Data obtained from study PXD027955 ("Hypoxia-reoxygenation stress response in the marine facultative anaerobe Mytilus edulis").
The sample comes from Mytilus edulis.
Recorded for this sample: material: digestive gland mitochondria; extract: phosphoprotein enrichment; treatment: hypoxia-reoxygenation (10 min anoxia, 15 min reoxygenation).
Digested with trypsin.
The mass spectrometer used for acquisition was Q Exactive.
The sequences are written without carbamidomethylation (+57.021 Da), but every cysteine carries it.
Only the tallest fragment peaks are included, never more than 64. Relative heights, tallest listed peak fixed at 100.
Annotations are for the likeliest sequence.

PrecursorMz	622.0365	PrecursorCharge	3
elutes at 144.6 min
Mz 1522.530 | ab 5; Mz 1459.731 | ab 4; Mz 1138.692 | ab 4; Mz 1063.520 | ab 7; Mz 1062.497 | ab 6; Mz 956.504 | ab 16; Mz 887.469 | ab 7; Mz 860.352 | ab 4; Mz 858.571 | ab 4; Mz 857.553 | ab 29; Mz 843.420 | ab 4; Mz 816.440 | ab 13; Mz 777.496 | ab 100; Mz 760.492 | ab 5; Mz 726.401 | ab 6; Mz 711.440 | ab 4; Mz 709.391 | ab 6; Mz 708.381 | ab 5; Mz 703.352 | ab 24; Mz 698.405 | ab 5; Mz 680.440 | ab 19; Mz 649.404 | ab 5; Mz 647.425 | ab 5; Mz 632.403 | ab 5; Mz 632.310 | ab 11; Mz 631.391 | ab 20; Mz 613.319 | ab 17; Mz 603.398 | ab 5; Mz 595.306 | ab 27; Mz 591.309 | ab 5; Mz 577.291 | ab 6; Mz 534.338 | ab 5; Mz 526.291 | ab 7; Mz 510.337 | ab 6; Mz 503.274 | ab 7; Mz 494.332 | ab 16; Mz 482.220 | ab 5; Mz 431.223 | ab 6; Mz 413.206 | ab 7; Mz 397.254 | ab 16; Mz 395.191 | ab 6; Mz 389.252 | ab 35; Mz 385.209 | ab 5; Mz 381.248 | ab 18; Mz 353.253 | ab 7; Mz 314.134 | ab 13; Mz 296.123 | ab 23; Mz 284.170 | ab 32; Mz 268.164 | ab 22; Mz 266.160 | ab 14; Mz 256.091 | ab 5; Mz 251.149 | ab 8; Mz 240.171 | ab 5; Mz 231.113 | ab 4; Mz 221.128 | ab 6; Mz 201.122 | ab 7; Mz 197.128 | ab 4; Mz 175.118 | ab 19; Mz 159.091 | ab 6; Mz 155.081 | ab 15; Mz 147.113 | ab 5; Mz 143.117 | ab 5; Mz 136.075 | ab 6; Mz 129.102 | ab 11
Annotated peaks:
- 147.113: y1
- 284.170: y2
- 397.254: y3
- 510.337: y4
- 680.440: y6
- 777.496: y7
- 389.252: y7^2
- 1138.692: y10
- 526.291: b5
- 613.319: b6
- 726.401: b7
- 129.102: y1-18
- 266.160: y2-18
- 595.306: b6-18
- 708.381: b7-18
- 956.504: b9-18
- 698.405: a7
- 268.164: internal LPG
- 296.123: internal PDT-18
- 314.134: internal PDT
- 381.248: internal LPGI
- 494.332: internal PGIIL
- 631.391: internal PGIILH
Matches: {"LPDTVSIFTLPGIILHK": "99%"}
Modified residues: none; Theoretical neutral mass: 1863.0870 Da; Bonds covered: 9 of 16; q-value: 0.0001; Order not shown by the fragments: L1-V5, F8-L10, G12-I13